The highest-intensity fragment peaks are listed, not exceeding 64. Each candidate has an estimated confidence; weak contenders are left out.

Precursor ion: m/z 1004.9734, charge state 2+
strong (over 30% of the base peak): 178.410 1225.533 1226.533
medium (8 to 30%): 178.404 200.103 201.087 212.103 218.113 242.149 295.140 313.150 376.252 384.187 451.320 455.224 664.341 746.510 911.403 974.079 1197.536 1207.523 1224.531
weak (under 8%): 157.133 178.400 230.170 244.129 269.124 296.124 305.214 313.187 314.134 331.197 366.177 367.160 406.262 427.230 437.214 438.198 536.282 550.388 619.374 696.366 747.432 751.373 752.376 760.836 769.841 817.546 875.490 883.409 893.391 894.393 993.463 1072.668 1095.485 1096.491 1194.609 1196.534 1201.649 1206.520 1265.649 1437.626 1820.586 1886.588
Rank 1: (tmtpro)-AC(cam)QSC(cam)PSEPNTAALQA (99%)
Modified residues: a TMTpro tag on the N-terminus, carbamidomethylation on C2 and carbamidomethylation on C5 | Formula: C75[13C]7H134N22[15N]2O30S2 | Error: +0.4 ppm | Bond coverage: 9 of 15 | Neutral mass: 2007.932 Da | Peptide ends: one end was not made by the enzyme | Residues the ladder does not order: P6-S7, P9-A13, Q15-A16
Fragment annotation:
218.11  y2 +QA
331.20  y3 +L
376.25  b1 +(tmtpro)-A
536.28  b2 +C(cam)
664.34  b3 +Q
751.37  b4 +S
911.40  b5 +C(cam)
1095.49  b7 +PS
1224.53  b8 +E
200.10  y2-H2O
201.09  y2-NH3
313.19  y3-H2O
893.39  b5-H2O
1206.52  b8-H2O
883.41  a5
1196.53  a8
244.13  int(TAA)
295.14  int(PNT-H2O)
296.12  int(PSE-H2O)
313.15  int(PNT)
314.13  int(PSE)
384.19  int(PNTA)
455.22  int(PNTAA)
305.21  whole tag
1207.52  b8-H2O 13C

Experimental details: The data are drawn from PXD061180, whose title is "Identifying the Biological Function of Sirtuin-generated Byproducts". The sample material stems from Homo sapiens. Recorded for this sample: strain: HCT116; material: cell lysate; extract: soluble fraction after 48-58 °C heat gradient; multiplexed treatments: water control, O-acetyl-ADP-ribose, ADP-ribose, nicotinamide, NAD, AMP (1 mM each). The digesting enzyme was trypsin. How were the spectra acquired? On Orbitrap Fusion Lumos, using HCD.